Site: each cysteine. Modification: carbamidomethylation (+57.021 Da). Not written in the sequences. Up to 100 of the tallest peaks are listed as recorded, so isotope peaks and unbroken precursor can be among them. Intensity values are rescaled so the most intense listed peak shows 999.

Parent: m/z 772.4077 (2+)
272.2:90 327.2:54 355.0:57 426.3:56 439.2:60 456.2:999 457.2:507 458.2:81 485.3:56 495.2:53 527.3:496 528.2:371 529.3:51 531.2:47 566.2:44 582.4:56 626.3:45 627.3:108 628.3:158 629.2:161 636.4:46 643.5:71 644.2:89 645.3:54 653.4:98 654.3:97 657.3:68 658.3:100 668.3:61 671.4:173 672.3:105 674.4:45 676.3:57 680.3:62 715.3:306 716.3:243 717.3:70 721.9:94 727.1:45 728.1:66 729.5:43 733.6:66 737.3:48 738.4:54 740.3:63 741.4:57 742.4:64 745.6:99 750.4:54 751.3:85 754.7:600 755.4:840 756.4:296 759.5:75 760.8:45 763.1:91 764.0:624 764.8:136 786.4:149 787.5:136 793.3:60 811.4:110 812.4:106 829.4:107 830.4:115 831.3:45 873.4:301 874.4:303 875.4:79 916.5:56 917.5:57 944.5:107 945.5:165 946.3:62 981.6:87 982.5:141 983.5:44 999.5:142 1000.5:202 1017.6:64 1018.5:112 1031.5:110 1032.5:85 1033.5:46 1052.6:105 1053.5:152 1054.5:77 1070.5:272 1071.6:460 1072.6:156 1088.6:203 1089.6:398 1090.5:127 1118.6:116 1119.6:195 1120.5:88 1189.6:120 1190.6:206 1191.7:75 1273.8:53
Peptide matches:
1. LAAVASSASASTAPSPR (99%)
PTMs: none
Precursor error: +0.4 ppm
Protein's organism: Chlamydomonas reinhardtii
Observed mass: 1542.801 Da
Labelled peaks: 456.2: y4, 527.3: y5, 715.3: y7, 873.4: y9, 1070.5: b13-H2O, 1088.6: b13, 671.4: b8, 628.3: y6, 786.4: y8, 999.5: b12-H2O, 1189.6: y13, 1118.6: y12, 811.4: b10-H2O, 1031.5: y11, 829.4: b10, 944.5: y10, 653.4: b8-H2O, 272.2: y2, 1032.5: y11+i, 1017.6: b12, 740.3: b9-H2O, 439.2: y4-NH3, 916.5: b11, 485.3: a6, 426.3: b5, 582.4: b7-H2O, 327.2: a4, 495.2: b6-H2O

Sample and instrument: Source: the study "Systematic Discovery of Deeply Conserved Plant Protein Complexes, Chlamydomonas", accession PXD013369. The sample under study is from Chlamydomonas reinhardtii. Sample details: run type: fraction series; material: whole cells; fraction: 50. Protease used: trypsin. Ion dissociation was performed by CID. Expect fragment mass errors of up to 0.5 m/z.